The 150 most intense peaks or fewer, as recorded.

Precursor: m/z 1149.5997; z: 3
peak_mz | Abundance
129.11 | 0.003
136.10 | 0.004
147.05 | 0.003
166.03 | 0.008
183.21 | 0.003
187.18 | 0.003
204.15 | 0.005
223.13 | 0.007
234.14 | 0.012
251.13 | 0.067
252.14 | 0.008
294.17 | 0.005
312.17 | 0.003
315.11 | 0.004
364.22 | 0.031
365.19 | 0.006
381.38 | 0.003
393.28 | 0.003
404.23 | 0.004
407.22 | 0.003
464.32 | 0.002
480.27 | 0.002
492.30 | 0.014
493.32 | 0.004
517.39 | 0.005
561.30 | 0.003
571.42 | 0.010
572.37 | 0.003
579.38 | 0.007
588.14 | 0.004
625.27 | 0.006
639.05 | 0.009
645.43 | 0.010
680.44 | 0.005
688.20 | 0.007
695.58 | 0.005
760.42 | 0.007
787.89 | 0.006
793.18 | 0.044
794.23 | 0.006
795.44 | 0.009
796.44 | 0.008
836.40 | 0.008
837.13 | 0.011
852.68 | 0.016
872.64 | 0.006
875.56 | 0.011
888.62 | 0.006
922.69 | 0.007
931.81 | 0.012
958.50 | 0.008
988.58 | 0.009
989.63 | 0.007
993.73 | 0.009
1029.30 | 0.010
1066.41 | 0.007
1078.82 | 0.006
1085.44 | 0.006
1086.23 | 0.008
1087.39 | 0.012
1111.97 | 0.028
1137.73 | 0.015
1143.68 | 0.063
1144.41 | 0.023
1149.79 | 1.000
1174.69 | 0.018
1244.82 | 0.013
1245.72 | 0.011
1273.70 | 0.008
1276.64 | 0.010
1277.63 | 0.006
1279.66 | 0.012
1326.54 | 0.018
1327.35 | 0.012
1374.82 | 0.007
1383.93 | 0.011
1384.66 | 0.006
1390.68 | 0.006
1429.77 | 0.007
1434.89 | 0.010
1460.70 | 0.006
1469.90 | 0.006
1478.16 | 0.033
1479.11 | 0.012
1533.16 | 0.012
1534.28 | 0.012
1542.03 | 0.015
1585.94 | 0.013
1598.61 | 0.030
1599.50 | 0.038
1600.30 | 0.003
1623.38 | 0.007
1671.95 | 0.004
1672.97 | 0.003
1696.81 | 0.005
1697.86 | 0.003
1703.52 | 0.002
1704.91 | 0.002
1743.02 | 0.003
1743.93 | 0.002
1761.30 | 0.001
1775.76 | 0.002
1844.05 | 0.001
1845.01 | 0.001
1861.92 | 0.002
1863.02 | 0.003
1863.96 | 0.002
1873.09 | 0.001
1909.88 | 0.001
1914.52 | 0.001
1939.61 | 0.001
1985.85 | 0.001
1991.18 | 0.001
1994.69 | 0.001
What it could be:
1) LHLQSTDYGNFLAN[+0.9840]EASPLTVSVIDDKLKEK (0.35)
2) LHLQSTDYGNFLANEASPLTVSVIDDKLKEK selected as M+1 (0.30)
3) LHLQSTDYGN[+0.9840]FLANEASPLTVSVIDDKLKEK (0.20)
Source protein: V-type proton ATPase subunit d 1 (Atp6v0d1, P51863); Location: 47-77; Observed mass: 3445.777 Da
Ions assigned for the first candidate:
129.11 y1-H2O
136.10 immonium Y
147.05 y1
223.13 a2
251.13 b2
364.22 b3
365.19 b3+i
404.23 y3
464.32 a4
492.30 b4
493.32 b4+i
517.39 y4
561.30 b5-H2O
579.38 b5
639.05 b11²⁺
645.43 y5
680.44 b6
695.58 b12²⁺
760.42 y6
793.18 y14²⁺
795.44 b7
836.40 y15²⁺
875.56 y7
888.62 b16²⁺
931.81 b17²⁺
958.50 b8
988.58 y8
989.63 y8+i
1066.41 y29³⁺
1086.23 y20²⁺
1087.39 b20²⁺
1111.97 y30³⁺
1143.68 p-H2O³⁺
1174.69 y10
1273.70 y11
1276.64 b11
1277.63 b11+i
1326.54 y24²⁺
1374.82 y12
1384.66 y25²⁺
1434.89 y26²⁺
1460.70 b13
1478.16 y27²⁺
1598.61 y29²⁺
1671.95 y15
1672.97 y15+i
1704.91 b15
1743.02 y16
1743.93 y16+i
1775.76 b16
1863.02 b17
1863.96 b17+i

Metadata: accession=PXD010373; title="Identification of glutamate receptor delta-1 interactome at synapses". Derived from Mus musculus. Recorded for this sample: strain: Swiss; material: brain synaptic membrane fraction; time: postnatal day 15; extract: immunoprecipitation, on-bead tryptic digest. Digestion of the proteins employed trypsin. How were the spectra acquired? On Orbitrap Fusion Lumos, using HCD. Fragment masses are of low resolution, good to about 0.5 m/z.